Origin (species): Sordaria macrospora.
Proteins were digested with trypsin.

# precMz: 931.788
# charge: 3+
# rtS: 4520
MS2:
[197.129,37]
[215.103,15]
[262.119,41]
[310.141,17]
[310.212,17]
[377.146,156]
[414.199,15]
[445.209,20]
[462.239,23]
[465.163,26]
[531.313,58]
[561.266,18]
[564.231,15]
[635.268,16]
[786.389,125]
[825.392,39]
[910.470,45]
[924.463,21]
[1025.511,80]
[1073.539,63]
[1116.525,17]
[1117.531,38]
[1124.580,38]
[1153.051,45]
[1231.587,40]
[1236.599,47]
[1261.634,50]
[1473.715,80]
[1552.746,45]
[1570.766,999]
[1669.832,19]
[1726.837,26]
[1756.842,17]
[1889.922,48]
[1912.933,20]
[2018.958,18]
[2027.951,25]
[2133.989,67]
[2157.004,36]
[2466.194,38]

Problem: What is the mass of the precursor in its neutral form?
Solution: Take the m/z, subtract 1.00728, multiply what remains by 3, and you get 2792.342 Da.

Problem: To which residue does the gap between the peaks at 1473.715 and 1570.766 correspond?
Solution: Here the gap is 97.051, a match for proline (P) with its residue mass of 97.053.

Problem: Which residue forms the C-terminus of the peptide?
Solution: That is arginine (R).

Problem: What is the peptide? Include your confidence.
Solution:
1. FNDIAVDEYGVPPDHVTVFATEAMR, 90%

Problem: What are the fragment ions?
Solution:
197.129 → internal-VP
215.103 → internal-VD
262.119 → b2
310.141 → internal-PPD
377.146 → b3
414.199 → internal-NDIA
465.163 → internal-DEYG
561.266 → b5
825.392 → y7
924.463 → y8
1025.511 → y9
1124.580 → y10
1261.634 → y11
1473.715 → y13
1552.746 → y14-18
1570.766 → y14
1669.832 → y15
1889.922 → y17
2018.958 → y18
2133.989 → y19